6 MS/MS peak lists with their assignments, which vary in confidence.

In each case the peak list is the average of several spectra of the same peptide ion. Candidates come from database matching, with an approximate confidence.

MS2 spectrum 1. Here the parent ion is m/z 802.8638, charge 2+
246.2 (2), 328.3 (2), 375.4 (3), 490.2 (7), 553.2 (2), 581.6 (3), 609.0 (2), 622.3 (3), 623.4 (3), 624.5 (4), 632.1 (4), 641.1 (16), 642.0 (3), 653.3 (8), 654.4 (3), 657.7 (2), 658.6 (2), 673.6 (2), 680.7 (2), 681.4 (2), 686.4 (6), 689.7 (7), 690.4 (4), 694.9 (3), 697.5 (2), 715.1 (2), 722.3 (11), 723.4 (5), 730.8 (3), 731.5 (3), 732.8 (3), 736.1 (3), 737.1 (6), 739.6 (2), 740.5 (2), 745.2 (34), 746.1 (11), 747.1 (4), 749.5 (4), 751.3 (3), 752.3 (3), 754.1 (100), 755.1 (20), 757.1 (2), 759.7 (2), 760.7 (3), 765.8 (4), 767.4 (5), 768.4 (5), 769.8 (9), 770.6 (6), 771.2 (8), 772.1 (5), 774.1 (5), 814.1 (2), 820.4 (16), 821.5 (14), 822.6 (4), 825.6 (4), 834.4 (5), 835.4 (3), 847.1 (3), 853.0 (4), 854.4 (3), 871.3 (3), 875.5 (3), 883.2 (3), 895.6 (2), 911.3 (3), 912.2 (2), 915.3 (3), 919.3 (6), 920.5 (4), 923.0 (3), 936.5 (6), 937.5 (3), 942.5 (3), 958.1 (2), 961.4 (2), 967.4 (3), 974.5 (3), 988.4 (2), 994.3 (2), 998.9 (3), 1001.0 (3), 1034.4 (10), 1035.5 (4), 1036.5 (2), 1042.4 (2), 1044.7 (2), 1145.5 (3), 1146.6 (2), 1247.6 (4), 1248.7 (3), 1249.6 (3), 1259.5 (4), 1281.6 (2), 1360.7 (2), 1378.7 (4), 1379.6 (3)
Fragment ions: 246.2 is y2+; 328.3 is a3+; 490.2 is y4+; 653.3 is y5+; 654.4 is y5+ isotope; 686.4 is b6+; 722.3 is y6-H3PO4+; 723.4 is y6-H3PO4+ isotope; 754.1 is p-H3PO4++; 767.4 is b7-H2O+; 768.4 is b7-NH3+; 820.4 is y6+; 854.4 is b8-H3PO4+; 919.3 is y7+; 920.5 is y7+ isotope; 936.5 is y8-H3PO4+; 937.5 is y8-H3PO4+ isotope; 1034.4 is y8+; 1035.5 is y8+ isotope
Assignment: (me2)-LLTSQDVS(ph)YDEAR (confidence 99%)
Intensity explained: 38%

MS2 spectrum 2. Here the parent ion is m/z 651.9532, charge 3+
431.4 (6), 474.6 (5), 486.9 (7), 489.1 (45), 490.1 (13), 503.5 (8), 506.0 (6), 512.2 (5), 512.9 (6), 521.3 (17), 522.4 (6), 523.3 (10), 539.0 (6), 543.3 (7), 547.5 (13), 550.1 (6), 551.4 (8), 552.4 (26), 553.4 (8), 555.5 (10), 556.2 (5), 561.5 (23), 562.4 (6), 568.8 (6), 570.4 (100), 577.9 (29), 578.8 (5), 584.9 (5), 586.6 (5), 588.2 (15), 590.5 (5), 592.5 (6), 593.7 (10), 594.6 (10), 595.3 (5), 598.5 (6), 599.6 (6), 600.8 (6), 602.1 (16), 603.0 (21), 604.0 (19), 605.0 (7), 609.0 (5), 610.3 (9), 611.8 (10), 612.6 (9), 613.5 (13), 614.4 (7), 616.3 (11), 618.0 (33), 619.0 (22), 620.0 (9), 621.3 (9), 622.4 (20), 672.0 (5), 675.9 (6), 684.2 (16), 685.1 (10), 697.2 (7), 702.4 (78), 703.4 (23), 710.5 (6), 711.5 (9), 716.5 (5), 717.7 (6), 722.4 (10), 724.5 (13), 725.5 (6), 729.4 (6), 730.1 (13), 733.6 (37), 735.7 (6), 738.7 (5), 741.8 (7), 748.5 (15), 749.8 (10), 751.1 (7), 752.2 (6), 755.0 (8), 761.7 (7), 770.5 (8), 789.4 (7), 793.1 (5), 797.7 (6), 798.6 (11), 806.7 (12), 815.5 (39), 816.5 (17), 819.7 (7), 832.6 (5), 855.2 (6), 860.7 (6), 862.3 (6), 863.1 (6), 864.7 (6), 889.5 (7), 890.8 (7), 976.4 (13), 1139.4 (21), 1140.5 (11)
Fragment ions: 489.1 is y4+ or b8++; 506.0 is b4+; 521.3 is b5-H3PO4+ or b9-H3PO4++; 570.4 is b9++; 577.9 is b10-H3PO4++; 588.2 is y5+; 618.0 is b10-H2O++; 702.4 is y6+; 703.4 is y6+ isotope; 733.6 is b12++; 815.5 is y7+; 816.5 is y7+ isotope; 862.3 is b7+; 976.4 is b8+; 1139.4 is b9+; 1140.5 is b9+ isotope
Assignment: HS(ph)NSLENNYINVENAR (confidence 60%); else HSNS(ph)LENNYINVENAR (confidence 40%)
Too few site-determining ions to place the modification firmly.

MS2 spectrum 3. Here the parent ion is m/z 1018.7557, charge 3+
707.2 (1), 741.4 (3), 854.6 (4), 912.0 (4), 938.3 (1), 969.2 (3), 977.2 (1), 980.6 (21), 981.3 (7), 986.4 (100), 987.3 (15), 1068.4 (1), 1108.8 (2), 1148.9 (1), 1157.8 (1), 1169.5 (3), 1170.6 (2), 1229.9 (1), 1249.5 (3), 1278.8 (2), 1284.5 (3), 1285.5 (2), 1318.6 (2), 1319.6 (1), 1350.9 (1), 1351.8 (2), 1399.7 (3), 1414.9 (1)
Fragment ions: 854.6 is y14-H3PO4++; 912.0 is y15-H3PO4++; 986.4 is p-H3PO4+++; 1068.4 is y8+; 1108.8 is b19-H3PO4++; 1169.5 is y9+; 1170.6 is y9+ isotope; 1249.5 is b10+; 1284.5 is y10+; 1318.6 is b11-H3PO4+; 1319.6 is b11-H3PO4+ isotope; 1399.7 is y22++
Assignment: KKLEMEEMDDS(ph)PEKDTNNVNC(cam)YER (confidence 98%)
Intensity explained: 66%

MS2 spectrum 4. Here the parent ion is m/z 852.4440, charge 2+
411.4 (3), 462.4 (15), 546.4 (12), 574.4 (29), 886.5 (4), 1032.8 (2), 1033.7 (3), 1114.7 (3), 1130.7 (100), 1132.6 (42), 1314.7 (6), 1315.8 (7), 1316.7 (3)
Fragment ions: 411.4 is y3+; 546.4 is a5+; 574.4 is b5+; 886.5 is y7+; 1032.8 is y9-H3PO4+; 1033.7 is y8+; 1130.7 is y9+; 1314.7 is y11+
Assignment: YIIALPFFLNTS(ph)PK (confidence 85%)
Intensity explained: 69%

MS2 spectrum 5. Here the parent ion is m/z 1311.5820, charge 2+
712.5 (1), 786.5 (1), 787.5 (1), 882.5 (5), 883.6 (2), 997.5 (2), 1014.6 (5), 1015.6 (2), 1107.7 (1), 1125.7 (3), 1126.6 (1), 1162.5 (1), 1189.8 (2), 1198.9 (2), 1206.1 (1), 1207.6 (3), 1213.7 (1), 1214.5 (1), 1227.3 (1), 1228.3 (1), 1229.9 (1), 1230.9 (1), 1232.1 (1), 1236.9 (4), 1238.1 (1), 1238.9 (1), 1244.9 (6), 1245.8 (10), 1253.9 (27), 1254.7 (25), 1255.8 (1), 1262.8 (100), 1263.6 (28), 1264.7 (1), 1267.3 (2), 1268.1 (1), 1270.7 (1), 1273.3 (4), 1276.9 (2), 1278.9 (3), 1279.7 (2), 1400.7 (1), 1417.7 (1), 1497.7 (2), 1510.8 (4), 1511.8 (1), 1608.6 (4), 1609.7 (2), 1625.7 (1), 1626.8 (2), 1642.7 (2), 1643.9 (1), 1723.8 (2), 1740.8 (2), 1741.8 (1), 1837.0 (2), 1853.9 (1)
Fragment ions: 1014.6 is b9+; 1015.6 is b9+ isotope; 1125.7 is y10+; 1126.6 is y10+ isotope; 1189.8 is b22-H3PO4++; 1245.8 is y22-H2O++; 1262.8 is p-H3PO4++; 1510.8 is y14-H3PO4+; 1511.8 is y14-H3PO4+ isotope; 1642.7 is b15-H3PO4+; 1643.9 is b15-H3PO4+ isotope; 1853.9 is y17-H3PO4+
Assignment: NSNNLKDLDSNS(ph)DKDGIVSESYK (confidence 50%); else NSNNLKDLDS(ph)NSDKDGIVSESYK (confidence 45%)
Too few site-determining ions to place the modification firmly.

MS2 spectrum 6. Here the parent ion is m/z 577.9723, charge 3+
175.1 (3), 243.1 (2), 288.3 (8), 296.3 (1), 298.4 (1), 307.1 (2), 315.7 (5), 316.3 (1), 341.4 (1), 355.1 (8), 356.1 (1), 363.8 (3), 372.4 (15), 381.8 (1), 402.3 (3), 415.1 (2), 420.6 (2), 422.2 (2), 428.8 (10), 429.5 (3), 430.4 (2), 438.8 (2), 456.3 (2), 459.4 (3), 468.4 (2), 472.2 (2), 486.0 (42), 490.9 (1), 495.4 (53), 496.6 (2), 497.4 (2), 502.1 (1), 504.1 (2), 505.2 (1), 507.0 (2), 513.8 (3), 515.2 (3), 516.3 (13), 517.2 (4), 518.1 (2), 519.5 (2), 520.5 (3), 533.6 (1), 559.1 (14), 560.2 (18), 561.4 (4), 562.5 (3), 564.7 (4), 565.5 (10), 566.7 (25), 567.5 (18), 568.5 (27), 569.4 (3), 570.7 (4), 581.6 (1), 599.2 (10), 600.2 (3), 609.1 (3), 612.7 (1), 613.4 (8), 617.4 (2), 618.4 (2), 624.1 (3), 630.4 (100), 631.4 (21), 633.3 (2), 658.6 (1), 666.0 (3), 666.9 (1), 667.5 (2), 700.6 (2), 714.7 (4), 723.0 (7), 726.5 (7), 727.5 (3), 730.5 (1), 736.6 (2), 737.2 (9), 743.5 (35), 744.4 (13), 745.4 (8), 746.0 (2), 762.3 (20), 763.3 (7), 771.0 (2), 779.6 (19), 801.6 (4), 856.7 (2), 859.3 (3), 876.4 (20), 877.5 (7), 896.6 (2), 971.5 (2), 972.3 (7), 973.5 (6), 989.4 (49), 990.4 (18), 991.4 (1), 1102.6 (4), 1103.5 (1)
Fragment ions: 175.1 is y1+; 243.1 is b2+; 288.3 is y2+; 315.7 is y5++; 372.4 is y6++; 402.3 is y3+; 428.8 is y7++; 438.8 is b7++; 486.0 is y8++; 495.4 is b8++; 516.3 is y4+; 517.2 is y4+ isotope; 599.2 is b5+; 600.2 is b5+ isotope; 624.1 is y10++; 630.4 is y5+; 631.4 is y5+ isotope; 666.0 is b11++; 723.0 is b12++; 743.5 is y6+; 762.3 is b6+; 763.3 is b6+ isotope; 779.6 is b13++; 876.4 is b7+; 877.5 is b7+ isotope; 971.5 is b8-H2O+; 989.4 is b8+; 990.4 is b8+ isotope; 1102.6 is b9+; 1103.5 is b9+ isotope
Assignment: IENELYNLINNNIR (confidence 99%)
Intensity explained: 62%

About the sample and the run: Sample species: Plasmodium falciparum. Precursors were fragmented using CID. The fragment scans are low resolution (about ±0.5 m/z).